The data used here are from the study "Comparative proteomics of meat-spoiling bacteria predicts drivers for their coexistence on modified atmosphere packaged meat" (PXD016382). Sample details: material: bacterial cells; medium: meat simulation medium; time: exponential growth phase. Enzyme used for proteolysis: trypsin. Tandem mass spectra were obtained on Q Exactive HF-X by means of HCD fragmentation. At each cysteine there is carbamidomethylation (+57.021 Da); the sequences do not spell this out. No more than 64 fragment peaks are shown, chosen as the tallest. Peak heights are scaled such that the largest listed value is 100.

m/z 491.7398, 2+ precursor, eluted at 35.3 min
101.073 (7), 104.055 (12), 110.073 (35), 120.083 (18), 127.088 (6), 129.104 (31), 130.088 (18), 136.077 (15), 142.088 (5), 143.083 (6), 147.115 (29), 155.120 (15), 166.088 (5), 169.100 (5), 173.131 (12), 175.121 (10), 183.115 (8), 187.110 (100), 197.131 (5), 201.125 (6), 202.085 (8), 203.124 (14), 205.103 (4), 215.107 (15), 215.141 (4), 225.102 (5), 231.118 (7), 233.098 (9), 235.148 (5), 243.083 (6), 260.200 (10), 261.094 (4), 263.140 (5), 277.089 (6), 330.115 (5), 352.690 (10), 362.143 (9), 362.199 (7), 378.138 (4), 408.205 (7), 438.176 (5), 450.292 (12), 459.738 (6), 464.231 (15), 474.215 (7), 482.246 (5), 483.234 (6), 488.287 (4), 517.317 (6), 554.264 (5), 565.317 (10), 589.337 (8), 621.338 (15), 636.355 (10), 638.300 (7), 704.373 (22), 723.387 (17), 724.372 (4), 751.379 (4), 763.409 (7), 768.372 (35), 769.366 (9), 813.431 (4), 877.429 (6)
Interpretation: DVM(+15.99)ETMIK
Estimated confidence: 95%
Mods: oxidation on M3; Molecular formula: C40H71N9O15S2; Error: +14.2 ppm; Backbone bonds with an ion: 4 of 7; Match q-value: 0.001; From protein: Glycerol kinase (glpK, A0AAW8RBP6); Position in protein: 390-397; Observed mass: 981.465 Da; Order not fixed by the main ion series: D1-V2, E4-M6
Identified fragments: [(104.06, "Imm-M"), (129.10, "y(1)-H2O"), (130.09, "y(1)-NH3"), (147.12, "y(1)"), (187.11, "a(2)"), (215.11, "b(2)"), (260.20, "y(2)"), (362.14, "b(3)"), (378.14, "int. M(+15.99)ET"), (459.74, "precursor-CH4SO++"), (621.34, "y(5)"), (704.37, "y(6)-CH4SO"), (768.37, "y(6)")]